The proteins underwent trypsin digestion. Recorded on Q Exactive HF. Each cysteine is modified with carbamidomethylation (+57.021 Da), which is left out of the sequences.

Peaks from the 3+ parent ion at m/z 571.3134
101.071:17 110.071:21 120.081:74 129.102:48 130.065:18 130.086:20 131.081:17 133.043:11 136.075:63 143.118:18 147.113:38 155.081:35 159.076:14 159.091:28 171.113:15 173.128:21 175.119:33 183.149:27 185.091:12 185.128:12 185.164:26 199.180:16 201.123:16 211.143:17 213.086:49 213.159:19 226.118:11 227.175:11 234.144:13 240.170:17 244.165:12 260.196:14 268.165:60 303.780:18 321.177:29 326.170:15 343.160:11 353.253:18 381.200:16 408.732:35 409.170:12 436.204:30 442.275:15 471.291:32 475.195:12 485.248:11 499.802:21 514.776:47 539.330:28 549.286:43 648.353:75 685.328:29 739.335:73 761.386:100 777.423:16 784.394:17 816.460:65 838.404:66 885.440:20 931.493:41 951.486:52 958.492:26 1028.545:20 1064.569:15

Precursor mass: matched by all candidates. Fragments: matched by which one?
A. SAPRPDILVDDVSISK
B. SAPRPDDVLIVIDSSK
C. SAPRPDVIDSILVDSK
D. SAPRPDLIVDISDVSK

Answer: B, SAPRPDDVLIVIDSSK. The b and y ions that match come to 6 for A, 12 for B, 5 for C and 6 for D.

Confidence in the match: confident
Interpreted peaks: 129.102 y1-H2O, 130.086 y1-NH3, 131.081 a2, 147.113 y1, 159.076 b2, 234.144 y2, 321.177 y3, 436.204 y4, 549.286 y5, 648.353 y6, 739.335 b7, 777.423 y14++, 838.404 b8, 951.486 b9, 1064.569 b10